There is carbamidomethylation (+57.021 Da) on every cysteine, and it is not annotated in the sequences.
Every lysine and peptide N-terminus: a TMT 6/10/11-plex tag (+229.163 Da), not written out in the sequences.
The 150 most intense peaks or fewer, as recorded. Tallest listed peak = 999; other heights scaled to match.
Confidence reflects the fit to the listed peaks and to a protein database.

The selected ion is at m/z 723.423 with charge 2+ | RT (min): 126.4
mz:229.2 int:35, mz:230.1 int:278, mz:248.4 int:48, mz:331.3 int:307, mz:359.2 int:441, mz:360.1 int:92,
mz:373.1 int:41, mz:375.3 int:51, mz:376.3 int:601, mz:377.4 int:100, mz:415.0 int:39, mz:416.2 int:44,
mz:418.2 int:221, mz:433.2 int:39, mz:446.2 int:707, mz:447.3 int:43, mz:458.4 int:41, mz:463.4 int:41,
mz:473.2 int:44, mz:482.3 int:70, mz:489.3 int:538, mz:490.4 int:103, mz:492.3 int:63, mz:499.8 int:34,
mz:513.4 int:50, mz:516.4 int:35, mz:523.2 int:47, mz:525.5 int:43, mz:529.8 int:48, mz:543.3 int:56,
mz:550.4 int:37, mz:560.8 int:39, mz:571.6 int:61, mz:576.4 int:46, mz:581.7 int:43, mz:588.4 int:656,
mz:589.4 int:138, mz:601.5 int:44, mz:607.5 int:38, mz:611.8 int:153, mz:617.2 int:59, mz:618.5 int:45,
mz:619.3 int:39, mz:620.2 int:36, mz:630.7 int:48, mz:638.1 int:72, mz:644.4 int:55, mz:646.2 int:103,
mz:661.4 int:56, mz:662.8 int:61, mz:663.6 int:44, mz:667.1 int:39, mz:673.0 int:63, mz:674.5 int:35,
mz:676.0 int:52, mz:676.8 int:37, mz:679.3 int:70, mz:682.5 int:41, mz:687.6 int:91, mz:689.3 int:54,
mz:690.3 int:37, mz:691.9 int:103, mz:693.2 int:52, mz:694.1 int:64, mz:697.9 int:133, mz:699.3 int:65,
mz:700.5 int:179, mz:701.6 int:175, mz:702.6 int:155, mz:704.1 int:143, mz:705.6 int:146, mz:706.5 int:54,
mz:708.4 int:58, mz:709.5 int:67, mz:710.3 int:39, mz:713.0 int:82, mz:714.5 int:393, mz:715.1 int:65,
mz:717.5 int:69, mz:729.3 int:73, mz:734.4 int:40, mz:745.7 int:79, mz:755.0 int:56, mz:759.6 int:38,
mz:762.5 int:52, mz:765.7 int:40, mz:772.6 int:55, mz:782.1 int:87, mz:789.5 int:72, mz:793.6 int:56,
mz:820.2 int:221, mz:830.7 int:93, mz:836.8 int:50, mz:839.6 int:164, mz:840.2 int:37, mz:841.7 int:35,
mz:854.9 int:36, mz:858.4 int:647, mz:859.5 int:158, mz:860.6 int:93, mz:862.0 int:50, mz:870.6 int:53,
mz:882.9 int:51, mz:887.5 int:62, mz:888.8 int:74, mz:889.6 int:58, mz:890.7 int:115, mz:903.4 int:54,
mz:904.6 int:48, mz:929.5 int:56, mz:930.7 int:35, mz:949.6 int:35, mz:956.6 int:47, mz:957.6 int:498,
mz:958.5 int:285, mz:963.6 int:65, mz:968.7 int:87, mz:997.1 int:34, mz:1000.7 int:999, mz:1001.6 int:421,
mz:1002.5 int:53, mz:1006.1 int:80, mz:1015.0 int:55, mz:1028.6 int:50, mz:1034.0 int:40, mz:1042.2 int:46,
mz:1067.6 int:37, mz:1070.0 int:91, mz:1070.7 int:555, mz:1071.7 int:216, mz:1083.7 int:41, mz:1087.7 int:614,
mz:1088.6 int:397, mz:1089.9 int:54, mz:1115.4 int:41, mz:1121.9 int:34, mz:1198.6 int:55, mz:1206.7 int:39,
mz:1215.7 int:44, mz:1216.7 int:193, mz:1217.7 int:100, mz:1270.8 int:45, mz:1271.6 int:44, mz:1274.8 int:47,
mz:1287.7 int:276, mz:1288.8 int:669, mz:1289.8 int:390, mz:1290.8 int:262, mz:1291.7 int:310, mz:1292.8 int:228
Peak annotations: {"376.3": "y1+", "489.3": "y2+", "588.4": "y3+", "717.5": "y4+", "1000.7": "y6+", "1087.7": "y7+", "359.2": "b1+", "446.2": "b2+", "543.3": "b3+", "729.3": "b4+", "858.4": "b5+", "957.6": "b6+", "1070.7": "b7+", "700.5": "y4-NH3+", "331.3": "a1+", "418.2": "a2+", "714.5": "prec-H2O++", "360.1": "b1+ M+1", "377.4": "y1+ M+1", "447.3": "b2+ M+1", "490.4": "y2+ M+1", "589.4": "y3+ M+1", "859.5": "b5+ M+1", "958.5": "b6+ M+1", "1001.6": "y6+ M+1", "1071.7": "b7+ M+1", "1088.6": "y7+ M+1"}
Putative IDs:
- ESPWEVLK (confident, 99%)
PTMs: only the fixed ones; Molecular formula: C62[13C]8H110N12[15N]2O18; Calculated mass: 1444.8332 Da; Explained intensity: 50%; Cleavages seen: 7 of 7; From protein: Histamine H1 receptor (HRH1, P35367); Residues: 254-261; Organism: Homo sapiens; Measured neutral mass: 1444.831 Da; Order not fixed by the main ion series: none

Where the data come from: Source species: Homo sapiens. Cleavage enzyme: trypsin. Spectra were acquired by CID fragmentation; the instrument was Orbitrap Fusion. Low-resolution MS/MS; allow 0.5 m/z on fragment masses.